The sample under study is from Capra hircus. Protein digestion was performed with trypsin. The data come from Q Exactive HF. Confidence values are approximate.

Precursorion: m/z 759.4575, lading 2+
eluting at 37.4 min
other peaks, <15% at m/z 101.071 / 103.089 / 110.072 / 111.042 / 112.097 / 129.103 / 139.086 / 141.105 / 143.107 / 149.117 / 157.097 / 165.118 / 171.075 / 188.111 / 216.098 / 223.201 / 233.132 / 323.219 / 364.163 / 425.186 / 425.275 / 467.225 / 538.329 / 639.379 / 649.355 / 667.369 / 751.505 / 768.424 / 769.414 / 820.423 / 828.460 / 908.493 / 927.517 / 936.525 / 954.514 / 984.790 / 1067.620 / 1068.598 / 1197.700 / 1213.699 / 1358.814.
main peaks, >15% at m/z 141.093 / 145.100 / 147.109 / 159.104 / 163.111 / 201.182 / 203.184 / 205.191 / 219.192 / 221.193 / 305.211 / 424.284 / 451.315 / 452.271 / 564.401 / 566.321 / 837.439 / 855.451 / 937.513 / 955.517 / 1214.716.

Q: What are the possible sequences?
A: (itraq8)-FNTTSVIK(itraq8)
Confidence: very strong, 98%

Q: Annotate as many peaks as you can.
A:
  305.211 whole tag
  424.284 a1
  451.315 y1
  538.329 a2
  564.401 y2
  566.321 b2
  639.379 a3
  649.355 b3-H2O
  667.369 b3
  768.424 b4
  837.439 b5-H2O
  855.451 b5
  954.514 b6
  955.517 b6 M+1
  1067.620 b7

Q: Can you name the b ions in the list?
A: b2, b3, b4, b5, b6 and b7.

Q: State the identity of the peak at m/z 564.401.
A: m/z 564.401 is labelled y2, which refers to the last 2 residues (IK), charge 1+.

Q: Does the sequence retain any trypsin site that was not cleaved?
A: None were missed.